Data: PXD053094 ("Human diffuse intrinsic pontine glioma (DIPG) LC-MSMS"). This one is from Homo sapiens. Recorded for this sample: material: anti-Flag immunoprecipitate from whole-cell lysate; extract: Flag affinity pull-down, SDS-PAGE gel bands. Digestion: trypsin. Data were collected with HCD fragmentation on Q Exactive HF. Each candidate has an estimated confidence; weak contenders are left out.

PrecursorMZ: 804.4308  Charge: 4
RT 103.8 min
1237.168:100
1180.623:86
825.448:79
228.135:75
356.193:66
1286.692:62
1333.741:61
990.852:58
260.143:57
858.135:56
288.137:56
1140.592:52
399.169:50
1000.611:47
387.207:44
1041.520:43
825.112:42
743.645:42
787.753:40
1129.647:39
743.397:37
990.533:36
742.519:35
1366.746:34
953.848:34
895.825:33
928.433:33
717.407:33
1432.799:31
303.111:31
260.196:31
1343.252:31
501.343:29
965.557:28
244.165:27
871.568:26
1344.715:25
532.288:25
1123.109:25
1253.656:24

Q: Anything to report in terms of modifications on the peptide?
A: Yes, record propionamide on C4.

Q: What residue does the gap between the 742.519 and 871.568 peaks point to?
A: The peaks are 129.049 apart, matching glutamate (E) with residue mass 129.043.

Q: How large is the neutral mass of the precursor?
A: 3213.694 Da [(m/z − 1.00728) × 4].

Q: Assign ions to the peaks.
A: 260.196 y2+ +IK, 501.343 y4+ +QI, 742.519 y6+ +LK, 871.568 y7+ +E, 1000.611 y8+ +E, 1129.647 y9+ +E, 1333.741 y11+ +GF, 1432.799 y12+ +V, 965.557 y16++, 1123.109 y19++ +EAD, 1180.623 y20++ +D, 1237.168 y21++ +I, 825.112 y21+++, 1286.692 y22++ +V, 858.135 y22+++, 1343.252 y23++ +L, 895.825 y23+++, 953.848 y24+++ +C[Propionamide], 228.135 b2+ +NL, 356.193 b3+ +Q, 825.448 b14-H2O++, 260.143 int(C[Propionamide]L-CO), 288.137 int(C[Propionamide]L), 303.111 int(QC[Propionamide]), 387.207 int(C[Propionamide]LV)

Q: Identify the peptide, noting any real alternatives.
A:
#1 NLQC[Propionamide]LVIDEADRILDVGFEEELKQIIK | 90%